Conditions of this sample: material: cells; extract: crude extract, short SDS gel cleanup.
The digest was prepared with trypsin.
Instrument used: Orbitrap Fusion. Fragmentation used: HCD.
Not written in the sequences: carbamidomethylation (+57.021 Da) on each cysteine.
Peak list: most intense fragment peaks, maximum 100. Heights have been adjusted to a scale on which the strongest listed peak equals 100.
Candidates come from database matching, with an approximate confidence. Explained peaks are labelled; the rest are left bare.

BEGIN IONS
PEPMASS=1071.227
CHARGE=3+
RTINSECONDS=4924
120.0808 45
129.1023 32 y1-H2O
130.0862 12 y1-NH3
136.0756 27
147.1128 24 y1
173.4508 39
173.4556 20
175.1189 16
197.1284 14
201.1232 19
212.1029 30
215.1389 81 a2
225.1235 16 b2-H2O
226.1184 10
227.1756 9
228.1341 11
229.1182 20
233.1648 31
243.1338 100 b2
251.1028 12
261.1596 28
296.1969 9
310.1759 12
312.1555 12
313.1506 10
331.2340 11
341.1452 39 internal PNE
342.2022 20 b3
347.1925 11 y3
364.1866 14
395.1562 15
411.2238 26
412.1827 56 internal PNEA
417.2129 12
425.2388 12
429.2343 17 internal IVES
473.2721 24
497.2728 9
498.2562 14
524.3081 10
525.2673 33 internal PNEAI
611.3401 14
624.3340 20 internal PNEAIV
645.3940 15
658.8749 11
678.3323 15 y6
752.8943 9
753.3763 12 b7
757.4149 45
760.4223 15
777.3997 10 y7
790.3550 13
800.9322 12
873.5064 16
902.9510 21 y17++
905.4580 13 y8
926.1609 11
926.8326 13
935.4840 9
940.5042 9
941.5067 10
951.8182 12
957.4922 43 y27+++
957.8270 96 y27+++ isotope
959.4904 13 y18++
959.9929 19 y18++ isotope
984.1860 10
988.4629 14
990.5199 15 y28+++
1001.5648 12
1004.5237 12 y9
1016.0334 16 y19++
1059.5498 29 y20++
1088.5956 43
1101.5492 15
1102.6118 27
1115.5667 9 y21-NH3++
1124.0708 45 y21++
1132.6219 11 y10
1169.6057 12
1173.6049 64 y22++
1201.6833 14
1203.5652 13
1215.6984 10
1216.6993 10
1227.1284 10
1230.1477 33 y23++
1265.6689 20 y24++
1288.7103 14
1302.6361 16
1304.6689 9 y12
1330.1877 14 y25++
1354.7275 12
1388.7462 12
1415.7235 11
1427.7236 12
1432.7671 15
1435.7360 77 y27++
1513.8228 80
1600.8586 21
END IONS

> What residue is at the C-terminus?
Lysine (K)

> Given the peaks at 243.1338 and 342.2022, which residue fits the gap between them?
The separation is 99.0684, consistent with valine (V) at residue mass 99.0684.

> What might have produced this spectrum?
EIVPNEAIVESILSANLDGDKVQVTTEAEK
Match probability: 0.99